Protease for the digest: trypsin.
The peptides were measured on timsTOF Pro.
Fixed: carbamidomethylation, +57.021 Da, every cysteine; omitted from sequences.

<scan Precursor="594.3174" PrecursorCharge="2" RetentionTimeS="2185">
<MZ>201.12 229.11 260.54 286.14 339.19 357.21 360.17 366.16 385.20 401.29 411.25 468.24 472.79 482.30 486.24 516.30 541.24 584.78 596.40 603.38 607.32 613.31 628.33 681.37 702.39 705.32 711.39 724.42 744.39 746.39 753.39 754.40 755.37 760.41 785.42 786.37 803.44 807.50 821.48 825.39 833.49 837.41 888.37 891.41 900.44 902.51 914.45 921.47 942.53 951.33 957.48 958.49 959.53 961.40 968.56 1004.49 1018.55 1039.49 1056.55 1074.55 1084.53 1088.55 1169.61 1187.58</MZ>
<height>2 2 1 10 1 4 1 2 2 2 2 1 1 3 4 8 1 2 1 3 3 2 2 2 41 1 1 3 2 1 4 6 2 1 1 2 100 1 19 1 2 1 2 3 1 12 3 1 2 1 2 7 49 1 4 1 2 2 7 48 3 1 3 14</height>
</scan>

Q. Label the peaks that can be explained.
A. a2 201.12, b2 229.11, b3 286.14, a4 357.21, b4 385.20, y3 401.29, b5-H2O 468.24, y4 516.30, y5 702.39, y6-H2O 785.42, y6 803.44, b8 900.44, y7 902.51, y8 959.53, y9-H2O 1056.55, y9 1074.55

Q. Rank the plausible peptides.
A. {"IDGVTWDLLR": 0.99}

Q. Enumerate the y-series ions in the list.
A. y3, y4, y5, y6, y7, y8 and y9.

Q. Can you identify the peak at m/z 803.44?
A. m/z 803.44: y6, the last 6 residues (TWDLLR), charge 1+.